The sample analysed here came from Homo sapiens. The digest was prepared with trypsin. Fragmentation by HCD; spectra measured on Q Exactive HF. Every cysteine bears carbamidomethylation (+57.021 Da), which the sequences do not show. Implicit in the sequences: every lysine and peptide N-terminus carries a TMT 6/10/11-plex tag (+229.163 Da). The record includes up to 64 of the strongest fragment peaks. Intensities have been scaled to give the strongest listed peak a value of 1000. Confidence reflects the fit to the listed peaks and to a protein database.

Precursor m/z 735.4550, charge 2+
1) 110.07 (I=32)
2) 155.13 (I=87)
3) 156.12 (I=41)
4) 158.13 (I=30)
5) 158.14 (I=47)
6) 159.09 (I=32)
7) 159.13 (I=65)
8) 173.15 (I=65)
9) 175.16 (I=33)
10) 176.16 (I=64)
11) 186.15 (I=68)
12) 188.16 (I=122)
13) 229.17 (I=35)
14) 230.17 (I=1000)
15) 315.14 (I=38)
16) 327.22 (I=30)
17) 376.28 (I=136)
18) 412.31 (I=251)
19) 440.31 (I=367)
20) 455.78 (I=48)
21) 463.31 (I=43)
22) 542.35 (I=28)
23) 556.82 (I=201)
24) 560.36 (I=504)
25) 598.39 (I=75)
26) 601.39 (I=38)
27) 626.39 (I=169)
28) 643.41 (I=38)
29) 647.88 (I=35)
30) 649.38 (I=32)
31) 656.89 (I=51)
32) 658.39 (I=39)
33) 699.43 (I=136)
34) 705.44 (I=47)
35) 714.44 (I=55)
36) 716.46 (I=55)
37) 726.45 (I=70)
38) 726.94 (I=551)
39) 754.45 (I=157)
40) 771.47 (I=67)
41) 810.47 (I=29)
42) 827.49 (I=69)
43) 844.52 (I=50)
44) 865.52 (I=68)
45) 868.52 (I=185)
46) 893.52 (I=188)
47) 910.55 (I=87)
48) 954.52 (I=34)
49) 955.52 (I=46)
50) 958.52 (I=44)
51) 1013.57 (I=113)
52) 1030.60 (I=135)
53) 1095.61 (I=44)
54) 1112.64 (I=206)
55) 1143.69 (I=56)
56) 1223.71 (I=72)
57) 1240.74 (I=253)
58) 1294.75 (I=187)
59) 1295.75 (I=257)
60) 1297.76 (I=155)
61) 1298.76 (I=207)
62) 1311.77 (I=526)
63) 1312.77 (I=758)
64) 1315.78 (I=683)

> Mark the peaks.
376.28  y1
463.31  y2
560.36  y3
716.46  y4
844.52  y5
1030.60  y6
1143.69  y7
327.22  b1
440.31  b2
626.39  b3
754.45  b4
910.55  b5
455.78  b5++
542.35  y3-H2O
699.43  y4-NH3
827.49  y5-NH3
1013.57  y6-NH3
893.52  b5-NH3
412.31  a2
598.39  a3
726.45  p-H2O++
726.94  p-NH3++
159.09  imm(W)
230.17  tag ion

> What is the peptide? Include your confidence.
  PIWQRPSK: 0.99

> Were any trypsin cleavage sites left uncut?
No missed cleavages.

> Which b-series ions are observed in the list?
b1, b2, b3, b4 and b5.